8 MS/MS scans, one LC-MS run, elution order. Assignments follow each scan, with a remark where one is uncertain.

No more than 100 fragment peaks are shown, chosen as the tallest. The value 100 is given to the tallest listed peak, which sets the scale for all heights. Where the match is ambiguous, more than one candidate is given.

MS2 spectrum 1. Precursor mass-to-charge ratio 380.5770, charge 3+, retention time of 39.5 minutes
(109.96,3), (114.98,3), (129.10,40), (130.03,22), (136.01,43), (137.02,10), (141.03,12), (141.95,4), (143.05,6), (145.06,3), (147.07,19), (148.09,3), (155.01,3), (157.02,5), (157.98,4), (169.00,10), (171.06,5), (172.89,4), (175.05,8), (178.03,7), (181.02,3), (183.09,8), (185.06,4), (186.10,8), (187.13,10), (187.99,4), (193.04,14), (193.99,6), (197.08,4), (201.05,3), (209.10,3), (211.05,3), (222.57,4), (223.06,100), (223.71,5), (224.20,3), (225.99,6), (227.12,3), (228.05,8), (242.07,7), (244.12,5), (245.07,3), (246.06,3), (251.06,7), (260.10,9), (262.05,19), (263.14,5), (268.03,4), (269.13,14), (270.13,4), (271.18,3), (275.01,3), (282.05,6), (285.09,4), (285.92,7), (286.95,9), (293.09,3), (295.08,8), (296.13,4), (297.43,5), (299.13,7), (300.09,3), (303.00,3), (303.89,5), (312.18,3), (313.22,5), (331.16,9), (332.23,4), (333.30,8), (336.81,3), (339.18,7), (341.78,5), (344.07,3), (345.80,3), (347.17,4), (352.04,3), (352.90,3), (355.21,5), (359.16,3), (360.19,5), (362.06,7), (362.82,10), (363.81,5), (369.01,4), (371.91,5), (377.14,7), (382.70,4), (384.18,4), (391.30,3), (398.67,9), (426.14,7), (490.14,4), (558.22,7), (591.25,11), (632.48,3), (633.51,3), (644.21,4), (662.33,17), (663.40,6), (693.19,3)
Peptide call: KDKPLGAVALK
Certainty: fair, 70%
Annotation:
ion	m/z
y1-H2O	129.10
y1	147.07
y2	260.10
y3	331.16
b2	244.12

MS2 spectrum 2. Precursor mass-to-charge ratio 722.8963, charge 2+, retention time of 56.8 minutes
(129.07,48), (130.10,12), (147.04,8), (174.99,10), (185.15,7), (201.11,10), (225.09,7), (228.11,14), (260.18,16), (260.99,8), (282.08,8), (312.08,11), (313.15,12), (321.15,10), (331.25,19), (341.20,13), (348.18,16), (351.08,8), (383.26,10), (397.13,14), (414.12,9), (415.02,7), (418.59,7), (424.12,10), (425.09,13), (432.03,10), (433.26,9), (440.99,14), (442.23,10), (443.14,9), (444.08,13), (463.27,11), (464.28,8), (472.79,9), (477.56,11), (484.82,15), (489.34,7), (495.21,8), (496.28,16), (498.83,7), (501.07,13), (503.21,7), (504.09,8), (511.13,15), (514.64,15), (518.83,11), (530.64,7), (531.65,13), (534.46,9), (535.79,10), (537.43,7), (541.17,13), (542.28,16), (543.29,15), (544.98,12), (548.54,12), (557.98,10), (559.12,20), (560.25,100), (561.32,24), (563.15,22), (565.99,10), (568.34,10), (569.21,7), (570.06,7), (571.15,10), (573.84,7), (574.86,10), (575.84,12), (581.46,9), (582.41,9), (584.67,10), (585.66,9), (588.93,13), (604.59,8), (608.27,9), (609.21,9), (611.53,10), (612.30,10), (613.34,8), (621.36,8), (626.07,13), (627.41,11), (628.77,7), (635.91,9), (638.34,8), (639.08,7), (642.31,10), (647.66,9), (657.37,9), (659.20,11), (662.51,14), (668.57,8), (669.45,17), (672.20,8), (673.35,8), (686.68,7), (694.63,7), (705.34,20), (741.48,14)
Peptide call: MKALQSLIPN[Deamidated]SNK
Certainty: good, 85%
Also possible: MKALQSLIPNSN[Deamidated]K (speculative, 10%)
Localization is not certain.
Monoisotopic mass: 1443.7756 Da | Residues whose order the peaks leave open: M1-K2, L4-I8, S11-N12
Annotation for the leading candidate:
ion	m/z
y5	560.25
y1-H2O	129.07
y5 isotope	561.32
b3	331.25
y3	348.18
b2	260.18
b3-H2O	313.15
y4	463.27
b6-NH3	642.31
y1	147.04

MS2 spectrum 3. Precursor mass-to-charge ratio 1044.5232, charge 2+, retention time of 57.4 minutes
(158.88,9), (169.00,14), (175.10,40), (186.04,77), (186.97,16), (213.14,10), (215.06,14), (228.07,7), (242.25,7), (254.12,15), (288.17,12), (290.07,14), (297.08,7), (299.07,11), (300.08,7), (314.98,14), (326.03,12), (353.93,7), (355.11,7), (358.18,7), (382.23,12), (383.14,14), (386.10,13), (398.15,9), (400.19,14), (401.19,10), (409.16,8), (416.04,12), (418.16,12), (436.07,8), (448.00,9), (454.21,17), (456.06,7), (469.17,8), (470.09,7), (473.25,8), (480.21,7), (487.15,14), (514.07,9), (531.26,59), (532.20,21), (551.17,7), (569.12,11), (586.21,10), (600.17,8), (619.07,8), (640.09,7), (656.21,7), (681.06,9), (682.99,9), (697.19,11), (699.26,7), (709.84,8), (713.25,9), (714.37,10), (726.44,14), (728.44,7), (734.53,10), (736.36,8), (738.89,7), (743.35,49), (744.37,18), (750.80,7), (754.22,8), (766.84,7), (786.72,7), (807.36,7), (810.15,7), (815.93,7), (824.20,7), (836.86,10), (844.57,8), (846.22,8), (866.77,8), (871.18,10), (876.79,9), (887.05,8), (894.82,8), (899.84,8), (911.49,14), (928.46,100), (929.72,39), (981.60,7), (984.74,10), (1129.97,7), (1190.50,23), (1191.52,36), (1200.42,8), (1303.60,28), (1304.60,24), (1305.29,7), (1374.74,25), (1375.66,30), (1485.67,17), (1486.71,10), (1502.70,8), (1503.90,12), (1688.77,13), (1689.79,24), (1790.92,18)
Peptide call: ANITGEQALFDGQPDLKDR
Certainty: firm, 99%
Monoisotopic mass: 2087.0283 Da | Residues whose order the peaks leave open: A1-N2, G5-E6, F10-D11, G12-Q13, P14-D15
Annotation:
ion	m/z
y8	928.46
b2	186.04
y4	531.26
y6	743.35
y1	175.10
y11	1303.60
y12	1374.74
y11 isotope	1304.60
y10	1190.50
y4 isotope	532.20
y6 isotope	744.37
y13-NH3	1485.67
b4	400.19
b2-NH3	169.00
y2	290.07
y8-NH3	911.49
b4-NH3	383.14
y15	1688.77
y3	418.16
b4-H2O	382.23
b6-NH3	569.12
b3	299.07
b7-NH3	697.19
y13-NH3 isotope	1486.71
b7	714.37
b6	586.21
b12-NH3	1200.42
y13	1502.70
y14-H2O++	807.36

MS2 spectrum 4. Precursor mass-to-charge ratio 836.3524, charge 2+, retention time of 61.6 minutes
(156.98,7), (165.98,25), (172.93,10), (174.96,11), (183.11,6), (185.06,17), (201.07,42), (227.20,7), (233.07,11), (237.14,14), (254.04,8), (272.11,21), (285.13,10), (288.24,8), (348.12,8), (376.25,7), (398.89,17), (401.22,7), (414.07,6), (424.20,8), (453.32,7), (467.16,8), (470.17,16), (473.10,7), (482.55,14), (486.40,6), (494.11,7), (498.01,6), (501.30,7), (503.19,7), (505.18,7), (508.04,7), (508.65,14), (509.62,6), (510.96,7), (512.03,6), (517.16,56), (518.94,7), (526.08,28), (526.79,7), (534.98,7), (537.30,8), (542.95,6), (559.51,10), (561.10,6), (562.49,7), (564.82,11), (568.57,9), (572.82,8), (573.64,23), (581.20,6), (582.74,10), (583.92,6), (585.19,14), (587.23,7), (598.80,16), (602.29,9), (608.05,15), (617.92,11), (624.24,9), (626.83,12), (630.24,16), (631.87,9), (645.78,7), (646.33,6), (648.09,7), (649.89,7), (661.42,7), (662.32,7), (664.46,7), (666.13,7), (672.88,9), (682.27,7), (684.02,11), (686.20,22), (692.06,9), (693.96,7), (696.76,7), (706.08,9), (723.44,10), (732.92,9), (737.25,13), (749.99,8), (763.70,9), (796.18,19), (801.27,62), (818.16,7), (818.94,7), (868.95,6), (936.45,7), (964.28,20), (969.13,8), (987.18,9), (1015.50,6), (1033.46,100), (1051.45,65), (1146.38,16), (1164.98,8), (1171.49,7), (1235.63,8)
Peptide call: HM[Oxidation]NADTDYSIAEAAF
Certainty: firm, 98%
Monoisotopic mass: 1670.6883 Da | Protein match: Maltose/maltodextrin-binding periplasmic protein (malE, P0AEX9) | Residues whose order the peaks leave open: H1-M2, N3-A4, E12-A13
Annotation:
ion	m/z
b9-H2O	1033.46
b9	1051.45
b7	801.27
b9-H2O++	517.16
y1	165.98
b6	686.20
b8	964.28
b10-H2O	1146.38
b4	470.17
b5	585.19
y2	237.14
b10++	582.74
b2	285.13
b11	1235.63

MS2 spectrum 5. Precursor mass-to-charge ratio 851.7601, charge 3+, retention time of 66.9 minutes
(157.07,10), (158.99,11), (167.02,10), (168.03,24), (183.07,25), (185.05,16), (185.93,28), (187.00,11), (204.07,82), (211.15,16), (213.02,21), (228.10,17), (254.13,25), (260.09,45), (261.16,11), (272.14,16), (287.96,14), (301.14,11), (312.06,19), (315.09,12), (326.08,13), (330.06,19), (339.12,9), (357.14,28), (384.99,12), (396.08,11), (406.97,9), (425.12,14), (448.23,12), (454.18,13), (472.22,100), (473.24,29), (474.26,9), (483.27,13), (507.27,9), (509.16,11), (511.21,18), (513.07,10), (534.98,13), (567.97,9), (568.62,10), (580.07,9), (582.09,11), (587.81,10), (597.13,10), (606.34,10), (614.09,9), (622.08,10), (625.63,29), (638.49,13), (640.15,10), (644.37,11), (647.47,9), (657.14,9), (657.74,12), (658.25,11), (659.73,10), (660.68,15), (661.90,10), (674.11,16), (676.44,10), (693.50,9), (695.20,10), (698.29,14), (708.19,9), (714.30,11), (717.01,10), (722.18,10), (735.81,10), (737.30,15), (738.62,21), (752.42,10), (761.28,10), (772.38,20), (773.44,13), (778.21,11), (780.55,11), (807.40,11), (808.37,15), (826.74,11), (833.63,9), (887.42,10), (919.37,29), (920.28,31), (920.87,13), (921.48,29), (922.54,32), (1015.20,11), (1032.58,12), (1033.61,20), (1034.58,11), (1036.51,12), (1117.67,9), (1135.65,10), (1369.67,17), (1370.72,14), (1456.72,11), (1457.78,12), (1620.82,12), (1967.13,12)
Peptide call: LNIGHSNANITGEQ[Deamidated]ALFDGQPDLK
Certainty: tentative, 45%
Also possible: LNIGHSN[Deamidated]ANITGEQALFDGQPDLK (speculative, 25%); LNIGHSNANITGEQALFDGQ[Deamidated]PDLK (speculative, 10%)
Localization is not certain.
Annotation for the leading candidate:
ion	m/z
y4	472.22
y2	260.09
y8	919.37
y4 isotope	473.24
y3-H2O	357.14
y21+++	738.62
y7	772.38
b2	228.10
y4-H2O	454.18
y9 or b20-H2O++	1032.58
b8	807.40
b14-H2O++	717.01
b11	1135.65
b15++	761.28
b12-H2O++	587.81
a5	507.27

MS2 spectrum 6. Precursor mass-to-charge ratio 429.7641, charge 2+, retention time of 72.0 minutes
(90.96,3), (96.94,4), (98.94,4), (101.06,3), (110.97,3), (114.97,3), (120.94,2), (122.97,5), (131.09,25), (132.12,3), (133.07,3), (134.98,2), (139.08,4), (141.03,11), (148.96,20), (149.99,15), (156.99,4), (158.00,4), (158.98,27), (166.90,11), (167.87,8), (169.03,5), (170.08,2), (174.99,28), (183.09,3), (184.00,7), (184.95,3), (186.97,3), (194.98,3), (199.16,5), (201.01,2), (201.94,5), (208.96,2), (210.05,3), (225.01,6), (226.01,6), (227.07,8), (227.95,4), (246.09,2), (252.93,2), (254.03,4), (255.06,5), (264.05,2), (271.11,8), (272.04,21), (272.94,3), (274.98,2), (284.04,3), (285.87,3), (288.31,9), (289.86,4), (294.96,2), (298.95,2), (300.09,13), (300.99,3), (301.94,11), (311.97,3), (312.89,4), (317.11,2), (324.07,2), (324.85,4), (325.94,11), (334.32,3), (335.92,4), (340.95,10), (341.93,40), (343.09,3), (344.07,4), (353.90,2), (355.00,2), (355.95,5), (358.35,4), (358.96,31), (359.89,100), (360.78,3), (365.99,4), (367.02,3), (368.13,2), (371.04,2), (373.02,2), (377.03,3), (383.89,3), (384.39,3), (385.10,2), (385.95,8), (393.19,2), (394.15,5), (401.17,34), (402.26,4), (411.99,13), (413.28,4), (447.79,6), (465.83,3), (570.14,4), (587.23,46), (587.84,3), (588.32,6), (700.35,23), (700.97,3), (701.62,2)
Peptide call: SALWLLR
Certainty: firm, 99%
Monoisotopic mass: 857.5123 Da | Residues whose order the peaks leave open: S1-A2
Annotation:
ion	m/z
y4	587.23
y3	401.17
y1	174.99
a2	131.09
y5	700.35
b3	272.04
b2-H2O	141.03
y2-NH3	271.11
y3 isotope	402.26
y1-H2O	156.99
b3-H2O	254.03

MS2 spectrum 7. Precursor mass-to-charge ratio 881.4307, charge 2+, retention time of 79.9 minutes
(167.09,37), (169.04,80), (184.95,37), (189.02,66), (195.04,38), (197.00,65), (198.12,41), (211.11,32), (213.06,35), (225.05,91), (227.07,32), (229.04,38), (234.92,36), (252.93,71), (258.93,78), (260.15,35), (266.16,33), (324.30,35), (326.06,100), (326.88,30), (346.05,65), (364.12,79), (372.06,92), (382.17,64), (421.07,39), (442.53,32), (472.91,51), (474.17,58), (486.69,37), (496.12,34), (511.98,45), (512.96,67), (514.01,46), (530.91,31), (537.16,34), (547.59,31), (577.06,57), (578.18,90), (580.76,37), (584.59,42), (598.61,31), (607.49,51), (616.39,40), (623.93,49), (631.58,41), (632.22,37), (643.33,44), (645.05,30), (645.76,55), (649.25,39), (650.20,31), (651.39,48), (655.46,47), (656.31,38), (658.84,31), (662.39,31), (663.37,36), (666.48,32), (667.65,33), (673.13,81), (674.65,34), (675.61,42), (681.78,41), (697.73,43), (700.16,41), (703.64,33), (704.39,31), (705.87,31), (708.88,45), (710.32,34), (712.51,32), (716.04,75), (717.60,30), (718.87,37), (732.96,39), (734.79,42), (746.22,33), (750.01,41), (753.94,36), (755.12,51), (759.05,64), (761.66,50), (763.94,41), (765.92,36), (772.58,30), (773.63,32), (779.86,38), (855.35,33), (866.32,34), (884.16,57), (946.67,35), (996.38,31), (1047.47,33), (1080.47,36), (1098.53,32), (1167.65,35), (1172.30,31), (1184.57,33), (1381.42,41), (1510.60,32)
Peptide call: SHFGPFPLLTSPVEM[Oxidation]S
Certainty: firm, 99%
Monoisotopic mass: 1760.8444 Da | Residues whose order the peaks leave open: S1-H2, G4-F6, P7-L9, T10-S11, P12-V13, M15-S16
Annotation:
ion	m/z
b3	372.06
b2	225.05
y5	578.18
b6	673.13
y2	252.93
a2	197.00
y3	382.17
b11	1184.57
b9	996.38

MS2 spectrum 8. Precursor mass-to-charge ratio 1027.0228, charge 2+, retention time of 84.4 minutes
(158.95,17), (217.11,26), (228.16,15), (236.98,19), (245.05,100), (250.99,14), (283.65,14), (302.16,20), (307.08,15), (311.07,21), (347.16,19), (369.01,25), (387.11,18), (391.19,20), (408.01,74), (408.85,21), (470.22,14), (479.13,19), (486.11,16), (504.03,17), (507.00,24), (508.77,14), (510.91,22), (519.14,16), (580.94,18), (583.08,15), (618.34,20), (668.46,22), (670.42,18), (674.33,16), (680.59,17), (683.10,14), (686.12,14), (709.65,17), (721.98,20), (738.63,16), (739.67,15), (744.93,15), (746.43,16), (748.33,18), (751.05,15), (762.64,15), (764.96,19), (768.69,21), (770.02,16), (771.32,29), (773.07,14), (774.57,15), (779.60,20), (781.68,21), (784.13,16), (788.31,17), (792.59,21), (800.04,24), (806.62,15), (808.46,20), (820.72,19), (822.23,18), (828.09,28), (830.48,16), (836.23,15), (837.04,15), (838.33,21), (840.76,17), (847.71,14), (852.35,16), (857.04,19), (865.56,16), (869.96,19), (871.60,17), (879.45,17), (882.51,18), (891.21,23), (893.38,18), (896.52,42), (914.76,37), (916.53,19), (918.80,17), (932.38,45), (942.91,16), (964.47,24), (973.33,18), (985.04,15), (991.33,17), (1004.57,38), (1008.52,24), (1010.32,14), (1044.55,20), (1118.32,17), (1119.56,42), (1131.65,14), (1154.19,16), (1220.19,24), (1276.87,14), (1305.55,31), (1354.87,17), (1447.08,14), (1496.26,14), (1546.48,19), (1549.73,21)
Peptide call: DEYVQLSVDLASDVTALSK
Certainty: firm, 99%
Monoisotopic mass: 2052.0263 Da | Residues whose order the peaks leave open: D1-E2, Q5-L6, S7-V8, A11-D13, T15-A16, L17-K19
Annotation:
ion	m/z
b2	245.05
b3	408.01
y11	1119.56
y10	1004.57
y13	1305.55
a2 or y2-NH3	217.11
b4	507.00
y9	891.21
b3 isotope	408.85
y6	618.34
a4	479.13
y3	347.16
b6	748.33
y5	519.14

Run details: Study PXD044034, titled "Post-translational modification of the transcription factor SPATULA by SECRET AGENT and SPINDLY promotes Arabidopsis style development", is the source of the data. Species sampled: Arabidopsis thaliana. The sample: material: inflorescence. The digestion used trypsin. MS/MS on Orbitrap Fusion, fragmentation by HCD. Fragment masses are of low resolution, good to about 0.5 m/z.